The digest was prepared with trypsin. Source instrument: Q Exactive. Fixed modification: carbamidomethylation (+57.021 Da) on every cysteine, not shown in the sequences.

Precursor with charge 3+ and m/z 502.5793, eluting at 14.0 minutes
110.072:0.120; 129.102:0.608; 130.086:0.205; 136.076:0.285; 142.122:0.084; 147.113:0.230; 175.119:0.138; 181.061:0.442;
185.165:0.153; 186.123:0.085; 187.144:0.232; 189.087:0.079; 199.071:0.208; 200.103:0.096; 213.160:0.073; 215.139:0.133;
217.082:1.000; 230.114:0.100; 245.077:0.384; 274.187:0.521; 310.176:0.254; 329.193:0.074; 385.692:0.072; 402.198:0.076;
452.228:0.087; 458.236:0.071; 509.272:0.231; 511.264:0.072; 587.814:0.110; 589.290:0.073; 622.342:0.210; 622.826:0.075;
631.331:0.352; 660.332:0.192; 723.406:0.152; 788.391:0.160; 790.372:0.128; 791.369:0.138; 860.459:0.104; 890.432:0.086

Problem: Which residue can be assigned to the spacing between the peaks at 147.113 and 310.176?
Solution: gap=163.063; residue=tyrosine (Y); residue mass=163.063

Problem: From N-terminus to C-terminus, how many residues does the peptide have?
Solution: The peptide has 13 residues.

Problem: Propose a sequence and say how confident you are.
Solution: DESGKEHTLAQYK
Assignment confidence: 0.99

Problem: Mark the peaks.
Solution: y1 147.113, y2 310.176, y4 509.272, y6 723.406, y7 860.459, y10++ 587.814, y11++ 631.331, b2 245.077, y1-H2O 129.102, y1-NH3 130.086, a2 217.082, GK internal 186.123, TL-CO internal 187.144, AQ internal 200.103, TL internal 215.139, ESGK internal 402.198, GKEH internal 452.228, immonium H 110.072, immonium Y 136.076